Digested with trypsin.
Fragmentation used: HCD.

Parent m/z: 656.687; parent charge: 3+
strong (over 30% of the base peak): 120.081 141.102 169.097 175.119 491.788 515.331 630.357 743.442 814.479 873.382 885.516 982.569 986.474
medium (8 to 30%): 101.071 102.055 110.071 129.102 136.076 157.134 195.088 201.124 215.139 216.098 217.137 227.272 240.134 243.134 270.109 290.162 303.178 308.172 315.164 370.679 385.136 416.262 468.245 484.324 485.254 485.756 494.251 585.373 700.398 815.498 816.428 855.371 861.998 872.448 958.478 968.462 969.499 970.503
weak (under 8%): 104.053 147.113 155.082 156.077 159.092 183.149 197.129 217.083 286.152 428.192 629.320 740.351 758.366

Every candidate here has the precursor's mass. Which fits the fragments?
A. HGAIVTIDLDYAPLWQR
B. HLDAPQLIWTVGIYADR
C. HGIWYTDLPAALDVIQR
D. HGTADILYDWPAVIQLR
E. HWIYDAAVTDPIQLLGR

HGIWYTDLPAALDVIQR (C).

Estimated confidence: near certain, 99%
Marked peaks: immonium Q at 101.071 | immonium H at 110.071 | immonium Y at 136.076 | internal PA-CO at 141.102 | immonium W at 159.092 | internal PA at 169.097 | y1+ at 175.119 | b2+ at 195.088 | internal TD at 217.083 | internal PAA at 240.134 | y2-NH3+ at 286.152 | b3-H2O+ at 290.162 | y2+ at 303.178 | b3+ at 308.172 | b6-H2O++ at 370.679 | y3+ at 416.262 | b7-H2O++ at 428.192 | internal PAALD at 468.245 | y9++ at 491.788 | b4+ at 494.251 | y4+ at 515.331 | y5+ at 630.357 | b6-H2O+ at 740.351 | y6+ at 743.442 | b6+ at 758.366 | y7+ at 814.479 | b7-H2O+ at 855.371 | b7+ at 873.382 | y8+ at 885.516 | a8+ at 958.478 | b8-H2O+ at 968.462 | y9+ at 982.569 | b8+ at 986.474
Looks chimeric with: ELLSQYDFPGDDTPIVR [z=3] - b2+ at 243.134 | y4+ at 484.324 | y5+ at 585.373 | y6+ at 700.398 | y8+ at 872.448 | y9+ at 969.499